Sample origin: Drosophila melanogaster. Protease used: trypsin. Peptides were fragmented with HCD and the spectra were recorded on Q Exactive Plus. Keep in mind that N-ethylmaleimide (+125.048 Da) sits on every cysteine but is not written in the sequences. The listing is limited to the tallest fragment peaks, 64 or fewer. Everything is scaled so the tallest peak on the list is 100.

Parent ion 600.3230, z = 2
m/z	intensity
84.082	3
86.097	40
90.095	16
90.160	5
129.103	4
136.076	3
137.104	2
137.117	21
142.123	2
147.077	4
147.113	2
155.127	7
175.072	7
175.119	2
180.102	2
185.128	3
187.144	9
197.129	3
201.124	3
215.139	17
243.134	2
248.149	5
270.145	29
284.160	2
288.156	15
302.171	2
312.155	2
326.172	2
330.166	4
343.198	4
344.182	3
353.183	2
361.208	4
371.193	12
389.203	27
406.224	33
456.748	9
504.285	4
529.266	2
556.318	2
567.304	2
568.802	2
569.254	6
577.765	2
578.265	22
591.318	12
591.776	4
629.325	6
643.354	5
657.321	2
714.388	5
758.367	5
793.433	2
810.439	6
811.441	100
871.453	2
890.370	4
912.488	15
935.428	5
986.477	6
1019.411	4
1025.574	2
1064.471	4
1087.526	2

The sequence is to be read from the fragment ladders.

The precursor m/z of 600.3230 at charge 2+ translates to a neutral mass of 1198.631 Da.

Series: y; read from: C-terminus; start: water plus a proton (19.018):
y1 155.127: +136.109 = K(+8.01)
y(n) 556.318: +401.191 = an unread stretch
y(n) 643.354: +87.036 = S
y(n) 714.388: +71.034 = A
y(n) 811.441: +97.053 = P
y(n) 912.488: +101.047 = T
y(n) 1025.574: +113.086 = L/I
Remaining mass between the last y ion and MH+: 174.06 = a mass that would fit S + S

b-ion series, N-terminus onward, starting at 1.007 (a proton):
b2 175.072: +174.065 = a mass that would fit S + S
b3 288.156: +113.084 = L/I
b4 389.203: +101.047 = T

Combined: [174.065]LTPAS[401.191]K(+8.01). These steps give only the mass of each gap. Mass does not tell L from I, so L stands for either.

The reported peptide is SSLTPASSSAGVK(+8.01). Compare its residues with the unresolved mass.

174.065: SS, 174.064 by calculation
401.191: SSAGV, 401.191 by calculation
Calculated mass 1198.628 Da; observed 1198.631 Da.

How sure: secure, 99%
Explained peaks:
155.13 y1
556.32 y6
643.35 y7
714.39 y8
811.44 y9
406.22 y9++
912.49 y10
456.75 y10++
1025.57 y11
175.07 b2
288.16 b3
389.20 b4
137.12 y1-H2O
793.43 y9-H2O
504.29 y11-H2O++
270.15 b3-H2O
371.19 b4-H2O
147.08 a2
361.21 a4
591.32 prec-H2O++
187.14 internal-LT-CO
197.13 internal-LT-H2O
201.12 internal-SL
215.14 internal-LT
284.16 internal-SLT-H2O
302.17 internal-SLT
86.10 imm. L/I